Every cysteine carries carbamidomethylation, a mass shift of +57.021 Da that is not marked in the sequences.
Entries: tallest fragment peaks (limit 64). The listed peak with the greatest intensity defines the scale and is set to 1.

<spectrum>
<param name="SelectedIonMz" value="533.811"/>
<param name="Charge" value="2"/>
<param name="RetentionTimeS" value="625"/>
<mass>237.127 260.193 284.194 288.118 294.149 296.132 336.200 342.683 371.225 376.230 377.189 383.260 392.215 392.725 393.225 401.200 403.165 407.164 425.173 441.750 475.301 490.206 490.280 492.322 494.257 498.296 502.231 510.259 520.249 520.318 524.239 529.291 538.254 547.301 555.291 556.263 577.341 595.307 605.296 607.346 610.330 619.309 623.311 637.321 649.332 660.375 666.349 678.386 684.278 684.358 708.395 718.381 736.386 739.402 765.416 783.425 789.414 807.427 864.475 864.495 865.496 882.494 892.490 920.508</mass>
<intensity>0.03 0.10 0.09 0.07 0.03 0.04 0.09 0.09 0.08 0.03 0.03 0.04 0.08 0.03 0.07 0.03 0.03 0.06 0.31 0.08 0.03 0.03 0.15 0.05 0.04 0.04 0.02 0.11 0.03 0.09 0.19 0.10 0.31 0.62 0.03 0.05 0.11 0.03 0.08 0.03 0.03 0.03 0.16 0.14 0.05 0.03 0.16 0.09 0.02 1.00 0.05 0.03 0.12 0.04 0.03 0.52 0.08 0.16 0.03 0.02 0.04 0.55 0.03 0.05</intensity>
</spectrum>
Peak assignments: [(260.193, "y2 +LK"), (490.280, "y4 +TE"), (547.301, "y5 +G"), (684.358, "y6 +H"), (342.683, "y6 2+"), (783.425, "y7 +V"), (392.215, "y7 2+"), (882.494, "y8 +V"), (441.750, "y8 2+"), (498.296, "y9 2+ +I"), (284.194, "b3 +AIV"), (383.260, "b4 +V"), (520.318, "b5 +H"), (577.341, "b6 +G"), (678.386, "b7 +T"), (807.427, "b8 +E"), (920.508, "b9 +L"), (371.225, "y3-H2O"), (529.291, "y5-H2O"), (666.349, "y6-H2O"), (765.416, "y7-H2O"), (864.475, "y8-H2O"), (660.375, "b7-H2O"), (789.414, "b8-H2O"), (492.322, "a5"), (288.118, "internal GTE"), (296.132, "internal HGT"), (336.200, "internal VVH"), (401.200, "internal GTEL"), (425.173, "internal HGTE")]
Putative IDs:
- AIVVHGTELK	confident
PTMs: none
Elemental formula: C48H83N13O14
Bond coverage: 9 of 9
Observed mass: 1065.607 Da

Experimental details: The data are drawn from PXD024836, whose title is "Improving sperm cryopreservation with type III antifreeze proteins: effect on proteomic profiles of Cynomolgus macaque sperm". Conditions of this sample: organism: Macaca fascicularis; material: sperm. enzyme=trypsin. The measurements were made on timsTOF Pro.